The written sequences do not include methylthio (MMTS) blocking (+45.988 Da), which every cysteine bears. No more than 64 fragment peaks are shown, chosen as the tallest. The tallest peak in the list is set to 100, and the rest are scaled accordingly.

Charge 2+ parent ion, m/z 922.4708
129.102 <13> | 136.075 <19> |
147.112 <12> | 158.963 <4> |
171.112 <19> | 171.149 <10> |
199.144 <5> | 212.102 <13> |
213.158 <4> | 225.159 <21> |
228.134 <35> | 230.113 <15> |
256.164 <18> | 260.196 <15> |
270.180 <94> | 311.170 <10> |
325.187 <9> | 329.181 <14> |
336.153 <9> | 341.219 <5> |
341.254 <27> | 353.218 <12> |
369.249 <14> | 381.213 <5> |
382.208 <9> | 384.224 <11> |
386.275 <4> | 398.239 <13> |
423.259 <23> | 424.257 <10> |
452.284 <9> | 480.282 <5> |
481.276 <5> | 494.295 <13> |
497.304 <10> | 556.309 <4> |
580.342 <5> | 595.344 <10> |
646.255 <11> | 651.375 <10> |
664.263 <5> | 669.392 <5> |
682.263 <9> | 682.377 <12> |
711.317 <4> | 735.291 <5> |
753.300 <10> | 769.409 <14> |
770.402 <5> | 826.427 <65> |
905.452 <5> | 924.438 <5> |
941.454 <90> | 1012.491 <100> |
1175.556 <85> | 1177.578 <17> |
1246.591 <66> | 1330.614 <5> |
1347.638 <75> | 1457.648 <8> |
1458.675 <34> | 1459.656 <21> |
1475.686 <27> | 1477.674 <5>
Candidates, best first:
1) IGVVQTAYAN[Deamidated]GSSTAYIK 99%
Mass error: -5.0 ppm | Share of listed intensity explained: 82% | Source protein: Phosphoacetylglucosamine mutase (PCM1, P38628) | Protein positions: 346-363 | Precursor neutral mass: 1842.927 Da
Assignments:
- 129.10: y1-H2O
- 136.08: immonium Y
- 147.11: y1
- 171.11: b2
- 171.15: internal VV-CO
- 199.14: internal VV
- 212.10: internal QT-H2O
- 228.13: internal VQ
- 230.11: internal QT
- 256.16: internal GVV
- 260.20: y2
- 270.18: b3
- 311.17: internal VQT-H2O
- 329.18: internal VQT
- 336.15: internal TAY
- 341.25: a4
- 369.25: b4
- 384.22: internal GVVQ
- 423.26: y3
- 480.28: b5-NH3
- 494.30: y4
- 497.30: b5
- 580.34: b6-H2O
- 595.34: y5
- 651.38: b7-H2O
- 669.39: b7
- 682.38: y6
- 769.41: y7
- 826.43: y8
- 941.45: y9
- 1012.49: y10
- 1175.56: y11
- 1246.59: y12
- 1330.61: y13-NH3
- 1347.64: y13
- 1458.68: y14-NH3
- 1475.69: y14

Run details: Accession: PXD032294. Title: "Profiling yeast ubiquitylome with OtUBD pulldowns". Origin (species): Saccharomyces cerevisiae. Experimental condition: material: whole cell lysate, affinity pulldown eluate; medium: YPD; time: mid-exponential phase. Proteins were proteolysed with trypsin. Recorded on Q Exactive.